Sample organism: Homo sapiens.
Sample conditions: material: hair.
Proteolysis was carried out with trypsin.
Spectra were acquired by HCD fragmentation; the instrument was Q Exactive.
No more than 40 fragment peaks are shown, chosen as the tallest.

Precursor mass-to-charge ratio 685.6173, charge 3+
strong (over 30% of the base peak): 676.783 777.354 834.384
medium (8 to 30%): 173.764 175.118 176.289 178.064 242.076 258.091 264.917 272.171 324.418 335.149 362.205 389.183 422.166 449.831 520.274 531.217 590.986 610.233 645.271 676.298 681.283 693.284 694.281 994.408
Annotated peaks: y3+ 362.205, y5+ 520.274, y7+ 777.354, y7++ 389.183, y8+ 834.384, y9+ 994.408, b2+ 258.091, b5+ 531.217, b6+ 645.271
Candidate: PC[Carbamidomethyl]ATTNASGNSC[Carbamidomethyl]GPC[Carbamidomethyl]GTSQK - good, 90%
Modified residues: carbamidomethylation on C2, carbamidomethylation on C12 and carbamidomethylation on C15 | Molecular formula: C77H127N27O33S3 | Calculated monoisotopic mass: 2053.8252 Da | Precursor mass error: +2.4 ppm | Matched intensity: 49% | Cleavages seen: 8 of 19 | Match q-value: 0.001 | From protein: Keratin, type I cuticular Ha4 (KRT34, O76011) | Location: 371-390 | Species: Homo sapiens | Residues whose order the peaks leave open: P1-C2, A3-T5, A7-S11, P14-C15, G16-T17, S18-K20